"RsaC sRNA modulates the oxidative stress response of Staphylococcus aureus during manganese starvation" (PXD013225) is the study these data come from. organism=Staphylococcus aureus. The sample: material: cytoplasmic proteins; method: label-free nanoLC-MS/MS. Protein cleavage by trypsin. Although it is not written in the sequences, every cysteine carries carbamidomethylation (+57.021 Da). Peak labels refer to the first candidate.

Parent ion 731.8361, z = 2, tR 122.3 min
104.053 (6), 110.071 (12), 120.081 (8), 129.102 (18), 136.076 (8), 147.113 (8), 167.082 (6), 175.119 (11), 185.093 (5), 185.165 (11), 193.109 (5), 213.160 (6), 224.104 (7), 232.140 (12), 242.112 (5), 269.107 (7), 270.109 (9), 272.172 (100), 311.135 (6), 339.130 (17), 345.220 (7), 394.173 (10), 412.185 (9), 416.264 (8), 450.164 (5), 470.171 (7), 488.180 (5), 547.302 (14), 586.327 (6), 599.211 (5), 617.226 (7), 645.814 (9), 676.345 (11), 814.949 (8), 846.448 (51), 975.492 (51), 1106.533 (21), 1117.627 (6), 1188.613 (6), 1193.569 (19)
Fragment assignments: 175.119 y1 +R | 232.140 y2 +G | 345.220 y3 +L | 416.264 y4 +A | 547.302 y5 +M | 676.345 y6 +E | 846.448 y8 +LG | 975.492 y9 +E | 1106.533 y10 +M | 1193.569 y11 +S | 645.814 y12^2+ +P | 270.109 b3 +DGP | 488.180 b5 +SM | 617.226 b6 +E | 339.130 b4-H2O | 470.171 b5-H2O | 599.211 b6-H2O | 242.112 a3 | 167.082 internal-PS-H2O | 185.093 internal-PS | 104.053 imm(M)
Peptide: DGPSMELGEMALGR (confidence 0.99)
Formula: C59H99N17O22S2
Intensity explained: 54%
Bonds covered: 11 of 13
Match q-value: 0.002
Protein: DNA-directed RNA polymerase subunit beta (rpoB, Q932F8)
Residues: 743-756
Taxon: Staphylococcus aureus
Residues the ladder does not order: D1-G2, L7-G8